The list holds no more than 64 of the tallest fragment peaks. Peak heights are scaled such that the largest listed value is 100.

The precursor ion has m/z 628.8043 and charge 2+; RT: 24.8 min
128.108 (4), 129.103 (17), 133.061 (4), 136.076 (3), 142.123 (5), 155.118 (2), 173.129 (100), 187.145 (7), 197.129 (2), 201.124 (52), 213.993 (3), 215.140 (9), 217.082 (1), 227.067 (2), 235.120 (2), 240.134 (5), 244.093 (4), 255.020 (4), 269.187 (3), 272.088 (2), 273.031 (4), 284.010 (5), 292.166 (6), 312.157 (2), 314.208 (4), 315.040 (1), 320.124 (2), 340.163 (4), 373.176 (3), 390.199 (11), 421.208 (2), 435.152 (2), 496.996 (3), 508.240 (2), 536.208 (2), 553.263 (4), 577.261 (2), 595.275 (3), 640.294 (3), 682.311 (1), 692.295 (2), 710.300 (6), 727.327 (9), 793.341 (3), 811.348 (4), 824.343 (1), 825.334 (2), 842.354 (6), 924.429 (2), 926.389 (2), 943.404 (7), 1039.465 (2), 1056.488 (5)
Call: TVITDSSYKEN
Match confidence: firm, 99%
Mods: none
Monoisotopic mass: 1255.5932 Da
Precursor mass error: +0.7 ppm
Protein's organism: Homo sapiens
Measured neutral mass: 1255.594 Da
Residues whose order the peaks leave open: T1-V2, K9-E10
Fragment matches: a_2 at 173.129, b_2 at 201.124, y_3 at 390.199, y_6 at 727.327, internal-IT at 215.140, y_8 at 943.404, internal-IT-CO at 187.145, y_7 at 842.354, internal-YK at 292.166, y_6-NH3 at 710.300, y_9 at 1056.488, y_4 at 553.263, y_1 at 133.061, y_2-H2O at 244.093, b_3 at 314.208, y_5 at 640.294, imm(Y) at 136.076, y_3-NH3 at 373.176, internal-IT-H2O at 197.129, y_7-NH3 at 825.334, internal-SYKE at 508.240, y_9-NH3 at 1039.465, internal-YKE at 421.208, internal-TD at 217.082, y_7-H2O at 824.343

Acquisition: The sample under study is from Homo sapiens. Fragmentation technique: HCD.